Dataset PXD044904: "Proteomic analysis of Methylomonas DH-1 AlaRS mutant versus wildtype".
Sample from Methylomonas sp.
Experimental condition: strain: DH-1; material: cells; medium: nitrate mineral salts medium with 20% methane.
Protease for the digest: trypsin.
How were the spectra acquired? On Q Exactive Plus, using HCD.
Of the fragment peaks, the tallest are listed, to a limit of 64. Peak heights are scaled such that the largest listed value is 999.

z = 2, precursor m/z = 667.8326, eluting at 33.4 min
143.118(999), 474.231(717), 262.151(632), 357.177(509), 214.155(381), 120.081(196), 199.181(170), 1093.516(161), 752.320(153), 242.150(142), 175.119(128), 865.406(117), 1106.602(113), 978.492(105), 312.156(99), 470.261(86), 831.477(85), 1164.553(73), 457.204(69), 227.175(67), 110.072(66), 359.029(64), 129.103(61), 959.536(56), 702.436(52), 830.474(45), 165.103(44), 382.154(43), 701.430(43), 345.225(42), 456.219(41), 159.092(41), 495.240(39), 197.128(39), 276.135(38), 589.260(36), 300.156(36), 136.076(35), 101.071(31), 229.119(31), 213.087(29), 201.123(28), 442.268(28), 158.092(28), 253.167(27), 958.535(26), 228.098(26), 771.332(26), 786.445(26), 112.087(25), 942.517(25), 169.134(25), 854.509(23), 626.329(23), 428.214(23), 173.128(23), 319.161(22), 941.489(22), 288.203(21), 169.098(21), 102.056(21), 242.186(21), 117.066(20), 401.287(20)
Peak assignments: 175.119 y1, 262.151 y2, 474.231 y4, 589.260 y5, 752.320 y6, 865.406 y7, 978.492 y8, 1093.516 y9, 1164.553 y10, 242.150 b2, 357.177 b3, 470.261 b4, 158.092 y1-NH3, 456.219 y4-H2O, 457.204 y4-NH3, 143.118 a1, 214.155 a2, 442.268 a4, 199.181 internal LI-CO, 201.123 internal DL-CO, 213.087 internal DP, 227.175 internal LI, 229.119 internal DL, 300.156 internal ADL, 112.087 immonium R-NH3, 136.076 immonium Y
Hits:
* [Carbamidomethyl]-LADLIYDPDSR | probable
Modified residues: carbamidomethylation on the N-terminus
Error: -0.6 ppm
Share of listed intensity explained: 75%
Precursor neutral mass: 1333.651 Da
Stretches of unproven order: P8-D9